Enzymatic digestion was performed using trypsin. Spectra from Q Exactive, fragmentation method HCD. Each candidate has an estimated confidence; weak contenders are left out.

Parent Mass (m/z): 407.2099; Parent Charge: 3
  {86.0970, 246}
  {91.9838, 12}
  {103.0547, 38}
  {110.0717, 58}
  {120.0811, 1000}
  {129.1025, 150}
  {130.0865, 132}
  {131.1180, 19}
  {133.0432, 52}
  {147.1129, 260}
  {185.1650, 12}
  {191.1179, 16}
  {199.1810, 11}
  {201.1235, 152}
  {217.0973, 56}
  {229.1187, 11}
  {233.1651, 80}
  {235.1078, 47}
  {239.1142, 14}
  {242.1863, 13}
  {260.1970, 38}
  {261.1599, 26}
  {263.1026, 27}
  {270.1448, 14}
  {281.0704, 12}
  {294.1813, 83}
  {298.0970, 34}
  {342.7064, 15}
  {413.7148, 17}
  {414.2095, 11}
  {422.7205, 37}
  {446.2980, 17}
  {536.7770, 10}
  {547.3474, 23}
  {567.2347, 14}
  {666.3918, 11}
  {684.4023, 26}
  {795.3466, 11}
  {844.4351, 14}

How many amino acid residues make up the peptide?
It has 10 residues.

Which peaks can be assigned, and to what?
147.1129: y1, 260.1970: y2, 446.2980: y4, 547.3474: y5, 684.4023: y6, 342.7064: y6^2+, 844.4351: y7, 422.7205: y7^2+, 536.7770: y9^2+, 263.1026: b2, 129.1025: y1-18, 130.0865: y1-17, 242.1863: y2-18, 666.3918: y6-18, 413.7148: y7-18^2+, 414.2095: y7-17^2+, 235.1078: a2, 201.1235: int(DI-28), 229.1187: int(DI), 239.1142: int(HT), 298.0970: int(C[Carbamidomethyl]H), 86.0970: Imm-L/I, 110.0717: Imm-H, 120.0811: Imm-F, 133.0432: Imm-C(cam)

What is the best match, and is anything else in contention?
- FDIC[Carbamidomethyl]HTSVLK [confident, 99%]